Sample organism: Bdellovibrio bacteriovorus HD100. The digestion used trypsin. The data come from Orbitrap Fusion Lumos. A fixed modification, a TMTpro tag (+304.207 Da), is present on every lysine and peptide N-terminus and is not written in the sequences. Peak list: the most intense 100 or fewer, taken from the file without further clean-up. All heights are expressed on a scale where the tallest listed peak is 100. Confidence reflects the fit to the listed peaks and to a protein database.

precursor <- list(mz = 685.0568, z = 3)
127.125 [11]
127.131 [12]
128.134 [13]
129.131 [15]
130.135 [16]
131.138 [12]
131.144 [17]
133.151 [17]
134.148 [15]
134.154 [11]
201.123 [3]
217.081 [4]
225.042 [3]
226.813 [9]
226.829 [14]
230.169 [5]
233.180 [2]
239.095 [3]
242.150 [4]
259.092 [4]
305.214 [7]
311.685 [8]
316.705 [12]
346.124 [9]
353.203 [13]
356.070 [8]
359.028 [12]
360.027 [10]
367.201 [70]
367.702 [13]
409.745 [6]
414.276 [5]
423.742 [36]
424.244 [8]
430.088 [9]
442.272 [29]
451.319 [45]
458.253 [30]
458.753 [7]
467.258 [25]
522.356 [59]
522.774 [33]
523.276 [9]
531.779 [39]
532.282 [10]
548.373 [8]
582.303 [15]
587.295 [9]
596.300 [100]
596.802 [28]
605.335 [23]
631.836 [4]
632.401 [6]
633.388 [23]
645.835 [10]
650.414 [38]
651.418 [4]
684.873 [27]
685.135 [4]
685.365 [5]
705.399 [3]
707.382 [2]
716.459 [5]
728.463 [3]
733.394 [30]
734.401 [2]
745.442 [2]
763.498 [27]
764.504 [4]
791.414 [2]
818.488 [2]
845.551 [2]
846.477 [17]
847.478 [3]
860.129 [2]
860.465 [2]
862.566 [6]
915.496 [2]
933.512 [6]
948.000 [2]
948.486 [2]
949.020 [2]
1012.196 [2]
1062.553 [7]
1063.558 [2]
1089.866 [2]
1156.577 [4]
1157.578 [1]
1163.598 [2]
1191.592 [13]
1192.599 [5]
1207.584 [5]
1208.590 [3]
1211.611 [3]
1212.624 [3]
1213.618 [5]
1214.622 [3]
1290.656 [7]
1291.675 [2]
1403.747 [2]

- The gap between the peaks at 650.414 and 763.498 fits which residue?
  For a gap of 113.084, the match is leucine or isoleucine (L/I), with residue mass 113.084.

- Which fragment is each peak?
  451.319: y1, 522.356: y2, 650.414: y3, 763.498: y4, 862.566: y5, 442.272: b1, 605.335: b2, 733.394: b3, 367.201: b3 2+, 846.477: b4, 423.742: b4 2+, 933.512: b5, 467.258: b5 2+, 1062.553: b6, 531.779: b6 2+, 1191.592: b7, 596.300: b7 2+, 1290.656: b8, 645.835: b8 2+, 1403.747: b9, 632.401: y3-H2O, 633.388: y3-NH3, 915.496: b5-H2O, 458.253: b5-H2O 2+, 522.774: b6-H2O 2+, 587.295: b7-H2O 2+, 414.276: a1, 705.399: a3, 818.488: a4, 1163.598: a7, 201.123: int(LS), 217.081: int(SE), 242.150: int(QL), 259.092: int(EE), 346.124: int(SEE), 305.214: cleaved tag, 127.125: tag reporter, 127.131: tag reporter, 128.134: tag reporter, 129.131: tag reporter, 130.135: tag reporter, 131.138: tag reporter, 131.144: tag reporter, 133.151: tag reporter, 134.148: tag reporter, 134.154: tag reporter, 367.702: b3 2+ iso1, 424.244: b4 2+ iso1, 458.753: b5-H2O 2+ iso1, 523.276: b6-H2O 2+ iso1, 532.282: b6 2+ iso1, 596.802: b7 2+ iso1, 651.418: y3 iso1, 734.401: b3 iso1, 764.504: y4 iso1, 847.478: b4 iso1, 1063.558: b6 iso1, 1192.599: b7 iso1

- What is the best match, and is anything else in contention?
  HYQLSEEVIQAK
Estimated probability: 99%
Not ruled out: none close

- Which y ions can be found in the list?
  y1, y2, y3, y4 and y5.

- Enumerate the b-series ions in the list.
  b1, b2, b3, b4, b5, b6, b7, b8 and b9.

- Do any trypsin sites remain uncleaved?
  There are none.

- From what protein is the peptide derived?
  ABC-type organic solvent resistance transport system ATP-binding protein (Bd3806, Q6MGW3), residues 106 to 117.